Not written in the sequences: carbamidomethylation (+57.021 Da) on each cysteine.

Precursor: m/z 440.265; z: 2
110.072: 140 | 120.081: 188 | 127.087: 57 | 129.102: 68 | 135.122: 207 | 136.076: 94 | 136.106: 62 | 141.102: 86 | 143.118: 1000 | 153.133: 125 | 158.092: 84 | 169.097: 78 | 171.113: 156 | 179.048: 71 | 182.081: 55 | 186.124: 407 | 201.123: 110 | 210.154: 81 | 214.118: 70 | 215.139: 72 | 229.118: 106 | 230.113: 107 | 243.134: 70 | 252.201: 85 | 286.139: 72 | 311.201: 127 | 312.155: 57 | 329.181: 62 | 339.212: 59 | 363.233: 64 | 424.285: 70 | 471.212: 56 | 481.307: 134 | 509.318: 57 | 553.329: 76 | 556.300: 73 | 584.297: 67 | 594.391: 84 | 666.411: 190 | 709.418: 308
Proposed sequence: NVLELTGK(+6) (99%)
PTMs: a heavy SILAC label on K8; Explained intensity: 28%; Bond coverage: 6 of 7; Protein: Glutamine amidotransferase-like class 1 domain-containing protein 3, mitochondrial (Gatd3, Q9D172); Residues: 259-266; Stretches of unproven order: N1-V2
Fragment annotation: 153.133 is y1; 210.154 is y2; 311.201 is y3; 424.285 is y4; 553.329 is y5; 666.411 is y6; 214.118 is b2; 135.122 is y1-H2O; 136.106 is y1-NH3; 186.124 is a2

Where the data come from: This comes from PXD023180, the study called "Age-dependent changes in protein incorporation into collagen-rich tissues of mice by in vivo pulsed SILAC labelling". Taxonomy: Mus musculus. Recorded for this sample: treatment: pulsed SILAC heavy lysine diet. For digestion, trypsin was used. Fragmentation method: HCD.